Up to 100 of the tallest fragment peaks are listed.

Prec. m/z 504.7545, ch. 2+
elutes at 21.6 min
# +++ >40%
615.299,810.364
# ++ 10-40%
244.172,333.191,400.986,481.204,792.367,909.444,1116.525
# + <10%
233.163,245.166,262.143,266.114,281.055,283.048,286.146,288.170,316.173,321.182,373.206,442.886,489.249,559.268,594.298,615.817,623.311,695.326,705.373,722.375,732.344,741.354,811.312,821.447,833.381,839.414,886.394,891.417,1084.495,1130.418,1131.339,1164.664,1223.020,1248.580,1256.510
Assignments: y3 321.182, y4 481.204, y5 594.298, y6 695.326, y7-H2O 792.367, y7 810.364, y8-H2O 891.417, y8 909.444
Peptide matches:
- VVDTIC[Carbamidomethyl]SSK: very strong, 99%
Modified residues: carbamidomethylation on C6
Monoisotopic mass: 1007.4957 Da
Error: -1.3 ppm
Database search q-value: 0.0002
Neutral mass: 1007.494 Da

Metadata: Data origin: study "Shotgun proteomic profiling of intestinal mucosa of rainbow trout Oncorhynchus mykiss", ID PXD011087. Sample from Oncorhynchus mykiss. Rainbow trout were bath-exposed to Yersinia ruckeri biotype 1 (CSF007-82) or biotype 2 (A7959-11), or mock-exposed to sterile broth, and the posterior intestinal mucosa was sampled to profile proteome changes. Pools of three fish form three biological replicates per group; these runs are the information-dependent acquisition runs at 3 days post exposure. Experimental condition: material: posterior intestinal mucosa; treatment: mock exposure (sterile tryptic soya broth); time: 3 days post exposure; extract: FASP tryptic digest. The protease here was trypsin. The mass spectrometer was TripleTOF 5600.